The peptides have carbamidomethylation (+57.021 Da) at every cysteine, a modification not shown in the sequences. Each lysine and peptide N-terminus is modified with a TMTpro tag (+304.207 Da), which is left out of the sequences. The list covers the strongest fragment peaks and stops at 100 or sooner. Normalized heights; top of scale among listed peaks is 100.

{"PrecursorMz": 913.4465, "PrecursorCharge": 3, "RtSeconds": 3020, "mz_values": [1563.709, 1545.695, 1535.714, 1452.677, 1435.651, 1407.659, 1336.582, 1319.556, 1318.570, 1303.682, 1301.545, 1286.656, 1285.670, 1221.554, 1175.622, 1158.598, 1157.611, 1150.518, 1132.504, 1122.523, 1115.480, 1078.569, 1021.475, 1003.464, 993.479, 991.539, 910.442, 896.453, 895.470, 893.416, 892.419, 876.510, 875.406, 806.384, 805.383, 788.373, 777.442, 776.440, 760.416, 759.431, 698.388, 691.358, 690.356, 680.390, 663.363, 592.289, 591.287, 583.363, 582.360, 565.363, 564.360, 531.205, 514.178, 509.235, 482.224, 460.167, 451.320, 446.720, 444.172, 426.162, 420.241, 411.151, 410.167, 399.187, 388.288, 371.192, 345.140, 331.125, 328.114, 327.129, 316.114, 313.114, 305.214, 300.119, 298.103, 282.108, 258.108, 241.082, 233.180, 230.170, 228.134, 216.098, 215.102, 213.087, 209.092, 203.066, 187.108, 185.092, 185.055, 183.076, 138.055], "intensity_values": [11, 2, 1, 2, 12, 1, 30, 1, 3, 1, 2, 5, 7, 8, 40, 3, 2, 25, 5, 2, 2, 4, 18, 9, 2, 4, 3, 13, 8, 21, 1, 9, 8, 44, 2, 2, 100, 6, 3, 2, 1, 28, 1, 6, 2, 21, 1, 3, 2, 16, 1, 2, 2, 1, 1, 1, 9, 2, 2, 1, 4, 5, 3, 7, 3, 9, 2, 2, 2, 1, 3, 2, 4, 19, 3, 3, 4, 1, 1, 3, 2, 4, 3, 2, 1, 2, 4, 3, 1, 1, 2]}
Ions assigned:
y1	451.320
y2	565.363
y3	680.390
y4	777.442
y5	876.510
y6	991.539
y7	1078.569
y8	1175.622
y9	1303.682
b1	420.241
b3	592.289
b4	691.358
b5	806.384
b6	893.416
b7	1021.475
b8	1150.518
b9	1221.554
b10	1336.582
b11	1435.651
b12	1563.709
y3-NH3	663.363
y4-H2O	759.431
y4-NH3	760.416
y8-H2O	1157.611
y8-NH3	1158.598
y9-H2O	1285.670
y9-NH3	1286.656
y18-H2O²⁺	1122.523
b5-H2O	788.373
b6-H2O	875.406
b7-H2O	1003.464
b8-H2O	1132.504
b10-H2O	1318.570
b10-NH3	1319.556
b12-H2O	1545.695
a7	993.479
a11	1407.659
a12	1535.714
int DS-H2O	185.055
int PS	185.092
int DV-CO	187.108
int DS	203.066
int PD	213.087
int DV	215.102
int SQ	216.098
int VQ	228.134
int QE	258.108
int PSD-H2O	282.108
int EAD-H2O	298.103
int PSD	300.119
int DSQ-H2O	313.114
int EAD	316.114
int PDN	327.129
int DSQ	331.125
int SQE	345.140
int PSDV	399.187
int QEAD	444.172
int DSQE	460.167
whole tag	305.214
Possible identities:
  N(+0.98)GDVDSQEADVQPSDVPDNK - confident, 99%
Modified residues: deamidation on N1 | Formula: C101[13C]14H182N26[15N]4O46 | Theoretical neutral mass: 2737.3176 Da | Precursor error: +0.0 ppm | Explained intensity: 86% | Bonds covered: 18 of 19 | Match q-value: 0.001 | Precursor neutral mass: 2737.318 Da

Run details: Taxonomy: Rattus norvegicus. Conditions of this sample: material: hippocampus; time: young adult (8 weeks old at start); tmt mix: ethanol gavage and water gavage rats; fraction: 23. Peptides were produced with trypsin as the protease. The mass spectrometer was Q Exactive HF.